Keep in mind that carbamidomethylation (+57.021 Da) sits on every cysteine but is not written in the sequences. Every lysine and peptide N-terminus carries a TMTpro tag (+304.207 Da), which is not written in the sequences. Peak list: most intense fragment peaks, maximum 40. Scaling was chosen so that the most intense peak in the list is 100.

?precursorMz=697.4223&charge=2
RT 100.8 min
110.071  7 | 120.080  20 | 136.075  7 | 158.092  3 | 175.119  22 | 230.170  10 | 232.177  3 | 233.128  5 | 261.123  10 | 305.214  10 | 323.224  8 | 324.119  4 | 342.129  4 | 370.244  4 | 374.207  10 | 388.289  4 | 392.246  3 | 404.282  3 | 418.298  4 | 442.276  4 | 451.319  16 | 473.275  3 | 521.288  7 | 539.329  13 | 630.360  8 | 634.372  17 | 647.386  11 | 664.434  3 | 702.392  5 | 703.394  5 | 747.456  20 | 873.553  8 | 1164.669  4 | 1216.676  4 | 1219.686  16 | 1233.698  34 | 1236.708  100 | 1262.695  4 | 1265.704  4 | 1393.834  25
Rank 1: SELIPYLVR (very strong, 99%)
Modified residues: only the fixed ones | Formula: C59[13C]7H109N13[15N]2O17 | Theoretical neutral mass: 1392.8301 Da | Error: -0.1 ppm | Cleavages seen: 5 of 8 | From protein: Translation initiation factor eIF2B subunit gamma (Eif2b3, B1AUN2) | Residues: 226-234 | Organism: Mus musculus | Neutral mass: 1392.830 Da | Order taken from the database: P5-V8
Fragment annotation: 136.08 (imm. Y), 158.09 (y1-NH3), 175.12 (y1), 305.21 (tag ion), 370.24 (y3-NH3), 374.21 (int. IPY), 392.25 (b1), 473.28 (int. PYLV), 521.29 (b2), 630.36 (y5-NH3), 634.37 (b3), 647.39 (y5), 747.46 (b4), 873.55 (y7), 1393.83 (p)

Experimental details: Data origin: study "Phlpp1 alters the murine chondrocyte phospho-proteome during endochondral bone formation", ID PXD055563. The sample is from Mus musculus. Sample details: material: chondrocytes; extract: total protein (unenriched); fraction: 12. Digestion enzyme: trypsin. The measurements were made on Orbitrap Fusion Lumos.